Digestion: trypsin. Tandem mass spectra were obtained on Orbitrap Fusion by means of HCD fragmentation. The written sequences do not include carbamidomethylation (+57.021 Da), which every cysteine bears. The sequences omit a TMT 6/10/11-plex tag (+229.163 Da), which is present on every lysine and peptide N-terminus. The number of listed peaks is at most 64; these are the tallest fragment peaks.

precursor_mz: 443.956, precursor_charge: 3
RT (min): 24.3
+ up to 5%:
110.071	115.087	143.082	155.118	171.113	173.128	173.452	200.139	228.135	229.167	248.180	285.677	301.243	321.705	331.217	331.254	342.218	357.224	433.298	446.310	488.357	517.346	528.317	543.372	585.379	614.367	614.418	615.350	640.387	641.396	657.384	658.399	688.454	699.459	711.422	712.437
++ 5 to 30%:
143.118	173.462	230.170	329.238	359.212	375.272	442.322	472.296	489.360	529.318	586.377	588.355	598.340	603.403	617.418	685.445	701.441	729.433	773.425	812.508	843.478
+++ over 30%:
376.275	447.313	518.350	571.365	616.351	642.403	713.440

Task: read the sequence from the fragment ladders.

For precursor m/z 443.956 and charge 3+: neutral mass 1328.846 Da.

For the y series, read from the C-terminus and start from water plus a proton (19.018):
y1 376.275: +357.257 = K(+229.16)
y2 447.313: +71.038 = A
y3 518.350: +71.037 = A
y4 617.418: +99.068 = V
y5 688.454: +71.036 = A
Last y ion to MH+: 641.40 = a gap that this step does not resolve

b series read N-terminus first; origin at a proton (1.007):
b1 329.238: +328.231 = V with the terminal +229.16
b2 442.322: +113.084 = L/I
b3 571.365: +129.043 = E
b4 642.403: +71.038 = A
b5 713.440: +71.037 = A
b6 812.508: +99.068 = V
From the final b ion to the whole peptide (MH+ minus water): 499.33 = a gap that this step does not resolve

Peptide match VLEAAVAAK; calc. mass 1328.843 Da. The ladders do not distinguish L from I.

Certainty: very strong, 99%
Ion assignments: 115.087 = internal-AA-CO | 143.082 = internal-AA | 143.118 = internal-AV-CO | 171.113 = internal-AV | 230.170 = whole tag | 301.243 = a1 | 329.238 = b1 | 376.275 = y1 | 442.322 = b2 | 447.313 = y2 | 518.350 = y3 | 543.372 = a3 | 571.365 = b3 | 617.418 = y4 | 642.403 = b4 | 685.445 = a5 | 688.454 = y5 | 713.440 = b5 | 812.508 = b6